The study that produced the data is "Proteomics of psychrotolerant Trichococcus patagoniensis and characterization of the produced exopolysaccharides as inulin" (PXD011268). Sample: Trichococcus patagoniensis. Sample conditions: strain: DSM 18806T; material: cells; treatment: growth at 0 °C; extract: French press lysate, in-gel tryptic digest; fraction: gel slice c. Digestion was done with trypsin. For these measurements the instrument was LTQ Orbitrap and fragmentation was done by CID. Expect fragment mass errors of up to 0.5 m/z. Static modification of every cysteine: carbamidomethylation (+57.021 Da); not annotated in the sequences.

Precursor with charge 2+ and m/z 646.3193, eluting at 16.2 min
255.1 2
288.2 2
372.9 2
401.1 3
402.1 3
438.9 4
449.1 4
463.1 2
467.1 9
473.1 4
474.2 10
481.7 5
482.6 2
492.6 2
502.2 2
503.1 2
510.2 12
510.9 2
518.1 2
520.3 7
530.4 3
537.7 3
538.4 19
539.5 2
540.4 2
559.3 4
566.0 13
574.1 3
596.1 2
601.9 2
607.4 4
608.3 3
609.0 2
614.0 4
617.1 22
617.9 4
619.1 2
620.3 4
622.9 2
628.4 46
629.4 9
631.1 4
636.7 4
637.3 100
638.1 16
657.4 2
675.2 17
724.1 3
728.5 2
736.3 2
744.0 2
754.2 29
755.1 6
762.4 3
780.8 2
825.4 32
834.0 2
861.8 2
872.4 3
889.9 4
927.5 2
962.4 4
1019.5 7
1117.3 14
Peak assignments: 637.3 is p-H2O²⁺; 825.4 is y7; 754.2 is y6; 617.1 is y5; 675.2 is b7; 1117.3 is b11; 510.2 is y9²⁺ or a6; 467.1 is b5; 1019.5 is y9; 755.1 is y6 13C; 481.7 is y8²⁺; 449.1 is b5-H2O; 962.4 is y8; 872.4 is b9-H2O; 288.2 is y2; 736.3 is y6-H2O
Candidate peptides: {"GSQGHAHSQNLR": "confident"}
Precursor error: +4.9 ppm | Matched intensity: 54% | Protein: Ketol-acid reductoisomerase (NADP(+)) (ilvC, A0A2T5IKW6) | Residues: 26-37 | Taxon: Trichococcus patagoniensis | Neutral mass: 1290.624 Da